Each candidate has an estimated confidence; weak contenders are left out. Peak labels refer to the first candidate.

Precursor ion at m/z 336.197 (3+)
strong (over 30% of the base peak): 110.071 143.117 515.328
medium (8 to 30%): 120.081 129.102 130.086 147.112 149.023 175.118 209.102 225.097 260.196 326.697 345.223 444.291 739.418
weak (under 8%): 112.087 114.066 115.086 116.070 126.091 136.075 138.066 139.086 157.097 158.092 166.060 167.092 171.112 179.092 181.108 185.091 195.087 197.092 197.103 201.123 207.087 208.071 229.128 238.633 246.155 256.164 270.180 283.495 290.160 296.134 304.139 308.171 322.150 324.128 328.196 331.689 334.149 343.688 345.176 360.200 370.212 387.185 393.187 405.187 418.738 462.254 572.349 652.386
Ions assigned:
175.118,y1
246.155,y2
345.223,y3
444.291,y4
515.328,y5
652.386,y6
326.697,y6++
739.418,y7
370.212,y7++
418.738,y8++
171.112,b1
158.092,y1-NH3
229.128,y2-NH3
328.196,y3-NH3
143.117,a1
157.097,int. PS-CO
181.108,int. HA-CO
185.091,int. PS
197.103,int. SH-CO
207.087,int. SH-H2O
209.102,int. HA
225.097,int. SH
270.180,int. AVV
296.134,int. SHA
304.139,int. PSH-H2O
308.171,int. HAV
322.150,int. PSH
393.187,int. PSHA
110.071,immonium H
112.087,immonium R-NH3
Call: (+57.02)-IPSHAVVAR, fairly high, 85%
Formula: C44H75N15O12 | Calculated mass: 1005.5720 Da | Share of listed intensity explained: 72% | Observed mass: 1005.569 Da

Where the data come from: organism=Rattus norvegicus. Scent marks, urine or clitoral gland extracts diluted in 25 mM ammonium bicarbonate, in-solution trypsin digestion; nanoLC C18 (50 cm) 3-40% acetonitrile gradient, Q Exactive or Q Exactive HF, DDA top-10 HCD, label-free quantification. Sample details: method: nanoLC-MS/MS, data-dependent acquisition, label-free. Digestion enzyme: trypsin.